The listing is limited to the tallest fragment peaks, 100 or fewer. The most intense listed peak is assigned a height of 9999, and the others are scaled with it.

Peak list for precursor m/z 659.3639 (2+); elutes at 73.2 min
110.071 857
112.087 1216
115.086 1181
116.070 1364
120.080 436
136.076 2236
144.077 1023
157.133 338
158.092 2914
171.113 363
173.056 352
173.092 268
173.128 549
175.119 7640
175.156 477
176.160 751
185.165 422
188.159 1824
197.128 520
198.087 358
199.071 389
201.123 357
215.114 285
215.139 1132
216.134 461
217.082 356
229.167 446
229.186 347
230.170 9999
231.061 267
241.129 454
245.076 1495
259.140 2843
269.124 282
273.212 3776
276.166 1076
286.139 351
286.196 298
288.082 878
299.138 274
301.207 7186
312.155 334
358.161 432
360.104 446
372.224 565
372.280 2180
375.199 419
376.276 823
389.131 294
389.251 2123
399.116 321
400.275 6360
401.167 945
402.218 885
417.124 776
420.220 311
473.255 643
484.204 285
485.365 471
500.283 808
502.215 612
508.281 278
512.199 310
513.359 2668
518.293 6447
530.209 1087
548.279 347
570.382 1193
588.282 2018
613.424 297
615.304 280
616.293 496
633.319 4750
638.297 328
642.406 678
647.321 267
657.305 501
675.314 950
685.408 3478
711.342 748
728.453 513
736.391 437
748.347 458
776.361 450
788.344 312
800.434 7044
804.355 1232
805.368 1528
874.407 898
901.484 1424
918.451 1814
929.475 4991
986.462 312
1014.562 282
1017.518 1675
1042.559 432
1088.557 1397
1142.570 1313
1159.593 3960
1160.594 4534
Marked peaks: 175.12: y_1, 276.17: y_2, 389.25: y_3, 518.29: y_4, 633.32: y_5, 748.35: y_6, 805.37: y_7, 918.45: y_8, 1017.52: y_9, 301.21: b_1, 400.28: b_2, 513.36: b_3, 570.38: b_4, 685.41: b_5, 800.43: b_6, 929.48: b_7, 1042.56: b_8, 158.09: y_1-NH3, 259.14: y_2-NH3, 372.22: y_3-NH3, 500.28: y_4-H2O, 615.30: y_5-H2O, 616.29: y_5-NH3, 788.34: y_7-NH3, 273.21: a_1, 372.28: a_2, 485.37: a_3, 901.48: a_7, 1014.56: a_8, 171.11: int(LG), 173.06: int(GD), 197.13: int(IT-H2O), 215.14: int(IT), 217.08: int(DE-CO), 231.06: int(DD), 245.08: int(DE), 286.14: int(LGD), 288.08: int(GDD), 358.16: int(DEI), 360.10: int(DDE), 401.17: int(LGDD), 417.12: int(GDDE), 112.09: imm(R-NH3), 230.17: tag ion
Rank 1: [TMT6plex]-AVLGDDEITR 0.99
Modifications: a TMT 6/10/11-plex tag on the N-terminus; Chemical formula: C53[13C]4H97N14[15N]O20; Theoretical neutral mass: 1316.7139 Da; Mass error: -0.5 ppm; Matched intensity: 69%; Cleavages seen: 9 of 9; Measured neutral mass: 1316.713 Da

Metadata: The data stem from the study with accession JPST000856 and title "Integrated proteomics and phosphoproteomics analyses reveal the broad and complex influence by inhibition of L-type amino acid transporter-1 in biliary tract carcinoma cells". Sample source (organism): Homo sapiens. The sample was digested using trypsin. Measured on Q Exactive.